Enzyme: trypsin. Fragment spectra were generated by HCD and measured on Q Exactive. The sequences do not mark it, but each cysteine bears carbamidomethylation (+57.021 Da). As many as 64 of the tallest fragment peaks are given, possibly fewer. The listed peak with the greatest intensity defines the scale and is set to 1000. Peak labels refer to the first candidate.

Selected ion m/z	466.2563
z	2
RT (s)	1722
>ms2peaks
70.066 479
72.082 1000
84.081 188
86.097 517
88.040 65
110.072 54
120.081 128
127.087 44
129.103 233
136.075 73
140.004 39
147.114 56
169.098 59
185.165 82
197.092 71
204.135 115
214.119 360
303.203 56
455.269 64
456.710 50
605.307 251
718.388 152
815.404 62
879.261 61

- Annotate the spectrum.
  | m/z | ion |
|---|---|
| 147.114 | y1 +K |
| 204.135 | y2 +G |
| 303.203 | y3 +V |
| 605.307 | y6 +GMN |
| 718.388 | y7 +L |
| 214.119 | b2 +VN |
| 129.103 | y1-H2O |
| 815.404 | y8-NH3 |
| 197.092 | b2-NH3 |
| 72.082 | Imm-V |
| 84.081 | Imm-K-NH3 |
| 86.097 | Imm-L/I |

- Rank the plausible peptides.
  VNLGMNVGK (confidence 99%)

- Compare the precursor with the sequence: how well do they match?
  The theoretical value, m/z 466.2551, yields a relative error of +2.5 ppm.